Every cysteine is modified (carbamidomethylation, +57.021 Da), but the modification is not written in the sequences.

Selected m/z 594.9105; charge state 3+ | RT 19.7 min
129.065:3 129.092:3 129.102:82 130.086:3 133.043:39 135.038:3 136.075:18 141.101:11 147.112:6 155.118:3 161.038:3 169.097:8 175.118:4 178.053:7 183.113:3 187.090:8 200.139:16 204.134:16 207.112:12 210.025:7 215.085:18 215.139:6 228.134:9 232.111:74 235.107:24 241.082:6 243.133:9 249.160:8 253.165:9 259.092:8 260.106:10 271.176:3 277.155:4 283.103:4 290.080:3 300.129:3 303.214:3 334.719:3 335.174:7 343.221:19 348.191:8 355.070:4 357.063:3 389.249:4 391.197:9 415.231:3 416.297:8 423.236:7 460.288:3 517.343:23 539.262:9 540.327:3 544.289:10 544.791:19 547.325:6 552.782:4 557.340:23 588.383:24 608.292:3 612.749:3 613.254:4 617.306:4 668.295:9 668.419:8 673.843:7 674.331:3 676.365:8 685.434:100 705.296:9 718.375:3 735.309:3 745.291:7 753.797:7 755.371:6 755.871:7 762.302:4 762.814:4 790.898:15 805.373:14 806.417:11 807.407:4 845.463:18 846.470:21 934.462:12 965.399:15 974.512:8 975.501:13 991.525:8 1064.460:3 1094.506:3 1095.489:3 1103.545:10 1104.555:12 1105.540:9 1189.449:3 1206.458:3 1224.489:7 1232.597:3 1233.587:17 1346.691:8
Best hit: CVNGQCVCHEGFMGK
Assignment confidence: 99%
Modifications: only the fixed ones; Chemical formula: C71H111N23O23S4; Theoretical neutral mass: 1781.7106 Da; Explained intensity: 30%; Stretches of unproven order: C1-V2, G4-Q5, G11-F12
Fragment annotation: 129.10 (y1-H2O); 130.09 (y1-NH3); 133.04 (a1); 147.11 (y1); 204.13 (y2); 232.11 (a2); 260.11 (b2); 300.13 (NGQ internal); 335.17 (y3); 539.26 (y5); 612.75 (y10++); 613.25 (y10++ iso1); 668.30 (y6); 705.30 (y12++); 753.80 (y13-NH3++); 762.30 (y13++); 805.37 (y7); 965.40 (y8); 1064.46 (y9); 1224.49 (y10)
Apparently also in the isolation window: AKAYLEEECPATLRK/3 at m/z 593.64, with 200.14 (b2); 271.18 (b3); 303.21 (y2); 416.30 (y3); 517.34 (y4); 547.33 (b5); 588.38 (y5); 676.37 (b6); 685.43 (y6); 845.46 (y7); 1103.55 (y9)

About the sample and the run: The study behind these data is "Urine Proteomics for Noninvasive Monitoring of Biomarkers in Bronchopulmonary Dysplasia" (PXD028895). Sample species: Homo sapiens. The protease used was trypsin. The spectra come from Q Exactive, and fragmentation was by HCD.